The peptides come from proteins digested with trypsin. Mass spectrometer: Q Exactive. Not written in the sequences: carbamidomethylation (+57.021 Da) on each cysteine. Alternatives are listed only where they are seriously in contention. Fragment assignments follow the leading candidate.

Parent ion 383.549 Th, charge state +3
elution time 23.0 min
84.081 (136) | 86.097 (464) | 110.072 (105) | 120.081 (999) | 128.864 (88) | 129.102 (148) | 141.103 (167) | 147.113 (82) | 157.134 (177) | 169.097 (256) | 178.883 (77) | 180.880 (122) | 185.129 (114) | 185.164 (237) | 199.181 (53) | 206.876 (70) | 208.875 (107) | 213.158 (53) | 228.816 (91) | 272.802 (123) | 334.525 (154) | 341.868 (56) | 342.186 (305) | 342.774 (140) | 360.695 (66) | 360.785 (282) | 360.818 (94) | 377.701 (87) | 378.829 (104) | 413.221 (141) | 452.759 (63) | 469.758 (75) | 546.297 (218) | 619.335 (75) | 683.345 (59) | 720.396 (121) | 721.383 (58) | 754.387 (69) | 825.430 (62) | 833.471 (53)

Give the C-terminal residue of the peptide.
It is lysine (K).

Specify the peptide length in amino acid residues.
Number of residues: 10.

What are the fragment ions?
84.08 (Imm-K-NH3), 86.10 (Imm-L/I), 120.08 (Imm-F), 129.10 (y1-H2O), 147.11 (y1), 334.53 (y9^3), 360.70 (y6^2), 452.76 (y8^2), 619.34 (y5), 720.40 (y6), 833.47 (y7)

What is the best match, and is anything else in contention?
FPALTSEQKK
Match probability: 0.99